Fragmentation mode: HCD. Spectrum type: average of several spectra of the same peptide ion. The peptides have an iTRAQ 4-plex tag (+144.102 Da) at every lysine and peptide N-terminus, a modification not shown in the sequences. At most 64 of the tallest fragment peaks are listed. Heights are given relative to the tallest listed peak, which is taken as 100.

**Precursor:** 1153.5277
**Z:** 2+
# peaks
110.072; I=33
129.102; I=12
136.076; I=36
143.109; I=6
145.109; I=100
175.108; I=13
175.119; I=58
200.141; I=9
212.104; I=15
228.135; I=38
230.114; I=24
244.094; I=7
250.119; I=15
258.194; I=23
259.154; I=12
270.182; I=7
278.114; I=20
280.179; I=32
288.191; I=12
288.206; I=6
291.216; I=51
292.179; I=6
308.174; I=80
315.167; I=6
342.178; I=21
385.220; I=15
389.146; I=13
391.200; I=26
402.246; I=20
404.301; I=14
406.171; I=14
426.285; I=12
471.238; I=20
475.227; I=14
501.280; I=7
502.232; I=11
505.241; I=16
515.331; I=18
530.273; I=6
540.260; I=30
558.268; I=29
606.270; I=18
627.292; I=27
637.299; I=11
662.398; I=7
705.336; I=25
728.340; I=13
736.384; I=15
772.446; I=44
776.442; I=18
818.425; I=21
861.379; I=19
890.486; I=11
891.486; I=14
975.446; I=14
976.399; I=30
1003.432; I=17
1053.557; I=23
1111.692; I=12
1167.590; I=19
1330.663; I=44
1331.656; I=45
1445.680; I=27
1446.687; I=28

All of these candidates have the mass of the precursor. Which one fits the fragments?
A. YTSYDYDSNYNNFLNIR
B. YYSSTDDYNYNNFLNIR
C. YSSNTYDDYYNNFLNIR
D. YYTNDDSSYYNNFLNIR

Choose B, YYSSTDDYNYNNFLNIR. Matching the b and y ions to the spectrum gives 10 for A, 16 for B, 12 for C and 11 for D.

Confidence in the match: firm
Marked peaks: imm. Y 136.076 | intact tag 145.109 | y1 175.119 | internal-LN-CO 200.141 | internal-LN 228.135 | internal-YN-CO 250.119 | internal-YN 278.114 | a1 280.179 | y2 288.206 | b1 308.174 | y3-NH3 385.220 | y3 402.246 | b2 471.238 | y4 515.331 | a3 530.273 | b3-H2O 540.260 | b3 558.268 | b4-H2O 627.292 | y5 662.398 | b5-H2O 728.340 | y6 776.442 | b6 861.379 | y7 890.486 | b7 976.399 | y8 1053.557 | y9 1167.590 | y10 1330.663 | y10 iso1 1331.656 | y11 1445.680 | y11 iso1 1446.687